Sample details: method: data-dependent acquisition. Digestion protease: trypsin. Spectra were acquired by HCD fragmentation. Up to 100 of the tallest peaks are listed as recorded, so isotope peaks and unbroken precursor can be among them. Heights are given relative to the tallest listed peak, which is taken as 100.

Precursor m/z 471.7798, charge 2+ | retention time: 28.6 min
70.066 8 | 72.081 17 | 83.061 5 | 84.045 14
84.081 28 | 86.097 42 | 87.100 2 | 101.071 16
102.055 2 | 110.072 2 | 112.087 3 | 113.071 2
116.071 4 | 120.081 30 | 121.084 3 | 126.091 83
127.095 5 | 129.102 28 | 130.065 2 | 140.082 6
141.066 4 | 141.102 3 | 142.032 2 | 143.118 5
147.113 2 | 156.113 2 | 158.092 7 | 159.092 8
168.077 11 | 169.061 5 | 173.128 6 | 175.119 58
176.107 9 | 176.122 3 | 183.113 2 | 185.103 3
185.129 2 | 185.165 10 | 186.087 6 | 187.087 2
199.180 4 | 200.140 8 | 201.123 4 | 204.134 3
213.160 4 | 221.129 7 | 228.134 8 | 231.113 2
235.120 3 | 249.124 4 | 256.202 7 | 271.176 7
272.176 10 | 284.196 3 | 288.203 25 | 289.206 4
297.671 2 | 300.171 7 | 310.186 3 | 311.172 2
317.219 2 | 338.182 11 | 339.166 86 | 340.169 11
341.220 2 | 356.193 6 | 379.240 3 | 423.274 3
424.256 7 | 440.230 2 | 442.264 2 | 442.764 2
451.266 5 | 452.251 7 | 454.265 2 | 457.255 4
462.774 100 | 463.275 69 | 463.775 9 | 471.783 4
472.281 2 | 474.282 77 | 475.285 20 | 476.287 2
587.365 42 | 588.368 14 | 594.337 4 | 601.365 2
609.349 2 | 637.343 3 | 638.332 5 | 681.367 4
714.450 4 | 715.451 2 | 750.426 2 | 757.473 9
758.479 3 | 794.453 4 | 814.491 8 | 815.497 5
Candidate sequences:
1) QGK[Acetyl]IWIR	fairly high
Matched intensity: 76%
Cleavages seen: 6 of 6
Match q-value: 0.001
Observed mass: 941.545 Da
Stretches of unproven order: none
Labelled peaks:
precursor-18(2+)	462.774
b_3-17	339.166
imm(K(ac)-17)	126.091
y_3	474.282
precursor-18(2+) M+1	463.275
y_1	175.119
y_4	587.365
imm(L/I)	86.097
y_2	288.203
y_3 M+1	475.285
a_1	101.071
imm(Q-17)	84.045
y_4 M+1	588.368
b_3-17 M+1	340.169
b_2-18	168.077
b_3-18	338.182
internal-IW-28	272.176
y_5	757.473
precursor-18(2+) M+2	463.775
internal-GK[Acetyl]-28	200.140
imm(W)	159.092
y_6	814.491
internal-GK[Acetyl]	228.134
b_4-17	452.251
a_2	158.092
y_2-17	271.176
internal-IW	300.171
internal-K[Acetyl]I-28	256.202
b_3	356.193
b_2	186.087
b_4-18	451.266
y_6 M+1	815.497
imm(K(ac)-17) M+1	127.095
imm(K(ac))	143.118
b_5-17	638.332
b_2-17	169.061
y_3-17	457.255
y_2 M+1	289.206
precursor(2+)	471.783
b_5-18	637.343
y_5 M+1	758.479
y_1 M+1	176.122
imm(R-17)	112.087
y_5(2+)	379.240
internal-K[Acetyl]I	284.196
internal-GK[Acetyl]I	341.220
imm(L/I) M+1	87.100
precursor(2+) M+1	472.281
b_6-18	750.426
y_3 M+2	476.287